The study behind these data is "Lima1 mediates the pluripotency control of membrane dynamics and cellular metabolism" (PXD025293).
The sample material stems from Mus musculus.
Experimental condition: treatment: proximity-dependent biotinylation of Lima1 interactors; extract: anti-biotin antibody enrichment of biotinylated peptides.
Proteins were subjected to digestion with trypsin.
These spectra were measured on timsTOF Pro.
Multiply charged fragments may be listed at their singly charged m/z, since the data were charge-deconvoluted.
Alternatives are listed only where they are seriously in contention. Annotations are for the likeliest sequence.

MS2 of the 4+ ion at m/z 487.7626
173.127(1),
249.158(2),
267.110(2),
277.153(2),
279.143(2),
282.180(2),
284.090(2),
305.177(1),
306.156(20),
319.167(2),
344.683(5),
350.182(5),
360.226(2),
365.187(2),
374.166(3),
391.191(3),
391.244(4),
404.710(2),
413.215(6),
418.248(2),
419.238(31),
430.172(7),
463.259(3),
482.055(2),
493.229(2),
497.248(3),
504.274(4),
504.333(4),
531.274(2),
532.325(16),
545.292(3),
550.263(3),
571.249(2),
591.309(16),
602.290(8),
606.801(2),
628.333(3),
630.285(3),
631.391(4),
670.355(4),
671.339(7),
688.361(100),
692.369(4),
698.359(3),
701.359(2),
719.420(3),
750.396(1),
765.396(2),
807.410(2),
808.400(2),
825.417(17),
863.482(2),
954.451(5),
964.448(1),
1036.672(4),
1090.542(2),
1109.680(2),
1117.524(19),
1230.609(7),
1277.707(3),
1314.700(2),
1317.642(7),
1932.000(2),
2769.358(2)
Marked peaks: 249.158 [internal-LY-CO], 267.110 [internal-EH], 277.153 [internal-LY], 306.156 [b3], 344.683 [y6++], 374.166 [y3-NH3], 391.191 [y3], 391.244 [a4], 413.215 [y7++], 419.238 [b4], 430.172 [internal-YEH], 493.229 [internal-SLYE], 504.274 [y4], 532.325 [b5], 550.263 [y9-H2O++], 591.309 [y5], 606.801 [y10-H2O++], 631.391 [b6], 670.355 [y6-H2O], 671.339 [y6-NH3], 688.361 [y6], 765.396 [y13++], 807.410 [y7-H2O], 808.400 [y7-NH3], 825.417 [y7], 954.451 [y8], 1117.524 [y9], 1230.609 [y10], 1317.642 [y11]
Rank 1: PAHLIVSLYEHPSISER (99%)
Theoretical neutral mass: 1947.0214 Da
Mass error: -0.1 ppm
Intensity explained: 77%
Organism: Mus musculus
Order not fixed by the main ion series: P1-H3, S15-R17